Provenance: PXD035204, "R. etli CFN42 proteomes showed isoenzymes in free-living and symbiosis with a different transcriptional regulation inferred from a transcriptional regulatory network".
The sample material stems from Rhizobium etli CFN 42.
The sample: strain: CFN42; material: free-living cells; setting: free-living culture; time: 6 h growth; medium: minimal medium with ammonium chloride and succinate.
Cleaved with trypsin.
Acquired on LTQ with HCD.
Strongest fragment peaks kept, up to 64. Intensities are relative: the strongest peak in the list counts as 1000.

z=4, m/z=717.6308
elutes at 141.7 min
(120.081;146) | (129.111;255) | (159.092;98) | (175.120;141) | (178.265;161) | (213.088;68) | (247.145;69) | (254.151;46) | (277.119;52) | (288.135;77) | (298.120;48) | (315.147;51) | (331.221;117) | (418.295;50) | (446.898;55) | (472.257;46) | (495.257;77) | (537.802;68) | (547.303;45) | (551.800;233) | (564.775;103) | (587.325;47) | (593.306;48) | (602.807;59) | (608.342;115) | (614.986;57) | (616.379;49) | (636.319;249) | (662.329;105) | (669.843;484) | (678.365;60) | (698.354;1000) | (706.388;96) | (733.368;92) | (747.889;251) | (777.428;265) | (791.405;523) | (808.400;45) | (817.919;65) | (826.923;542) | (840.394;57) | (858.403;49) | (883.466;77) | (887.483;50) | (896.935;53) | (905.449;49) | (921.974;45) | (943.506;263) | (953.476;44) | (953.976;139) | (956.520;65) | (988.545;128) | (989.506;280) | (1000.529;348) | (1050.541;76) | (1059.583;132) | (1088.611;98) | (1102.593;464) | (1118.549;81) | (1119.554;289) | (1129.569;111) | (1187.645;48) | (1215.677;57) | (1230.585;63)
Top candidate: VVGAHEIAPDLLASVGPLGAAAPGEEDRR
Posterior probability: 99%
Alternatives: none in contention
Chemical formula: C124H203N37O41 | Calculated monoisotopic mass: 2866.4937 Da | Precursor mass error: +0.1 ppm | Matched intensity: 57% | Bonds covered: 14 of 28 | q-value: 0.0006 | Protein match: Hypothetical conserved protein (RHE_CH01924, Q2K8X6) | Organism: Rhizobium etli | Precursor neutral mass: 2866.494 Da
Assigned peaks:
mz,ion
698.354,y14++
826.923,y17++
791.405,y16++
669.843,y13++
1102.593,b11
989.506,b10
777.428,b8
747.889,y15++
551.800,b11++
175.120,y1
331.221,y2
608.342,b12++
564.775,y11++
706.388,b7
883.466,y18++
495.257,b10++
213.088,int PD
817.919,y17-H2O++
678.365,b14-H2O++
1215.677,b12
840.394,y7-H2O
446.898,y13+++
858.403,y7
593.306,b6
254.151,int VGP
Another precursor seems to contribute: ASFEGPLADLC[+57.0215]VR/2 at m/z 717.86, with y4 547.303, y5 662.329, y6 733.368, y8 943.506, y9 1000.529, y10 1129.569